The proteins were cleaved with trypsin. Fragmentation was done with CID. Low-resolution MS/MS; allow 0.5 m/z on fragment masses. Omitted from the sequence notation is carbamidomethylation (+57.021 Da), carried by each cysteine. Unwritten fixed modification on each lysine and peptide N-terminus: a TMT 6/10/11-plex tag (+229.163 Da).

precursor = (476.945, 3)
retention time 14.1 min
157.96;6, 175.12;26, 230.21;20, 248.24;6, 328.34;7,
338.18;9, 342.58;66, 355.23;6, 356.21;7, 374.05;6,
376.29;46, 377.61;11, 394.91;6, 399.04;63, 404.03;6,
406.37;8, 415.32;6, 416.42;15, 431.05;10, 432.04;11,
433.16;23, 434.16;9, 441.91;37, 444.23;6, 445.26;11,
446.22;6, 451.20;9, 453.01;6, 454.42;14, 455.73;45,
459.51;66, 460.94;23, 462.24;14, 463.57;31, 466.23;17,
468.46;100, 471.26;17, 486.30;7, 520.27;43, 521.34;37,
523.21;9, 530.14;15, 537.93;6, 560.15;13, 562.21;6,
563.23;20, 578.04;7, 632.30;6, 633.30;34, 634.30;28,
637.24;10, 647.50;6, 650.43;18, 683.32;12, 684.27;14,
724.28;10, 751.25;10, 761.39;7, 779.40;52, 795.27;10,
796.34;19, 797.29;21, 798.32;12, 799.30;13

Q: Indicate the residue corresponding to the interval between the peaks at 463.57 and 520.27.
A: gap=56.70; residue=glycine (G); residue mass=57.02

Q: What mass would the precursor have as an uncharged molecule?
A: From (m/z − 1.00728) × 3 we get 1427.813 Da.

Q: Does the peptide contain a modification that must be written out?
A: No reportable modification.

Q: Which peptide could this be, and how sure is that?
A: NDSHIIGSK (highly likely, 95%)

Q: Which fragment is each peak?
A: 342.58 [b4++] | 374.05 [y5++] | 376.29 [y1] | 399.04 [b5++] | 445.26 [y2-H2O] | 455.73 [b6++] | 463.57 [y2] | 471.26 [prec-H2O+++] | 520.27 [y3] | 633.30 [y4] | 683.32 [b4] | 796.34 [b5]

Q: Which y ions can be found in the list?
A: y1, y2, y3, y4 and y5.

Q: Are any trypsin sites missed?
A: No, none.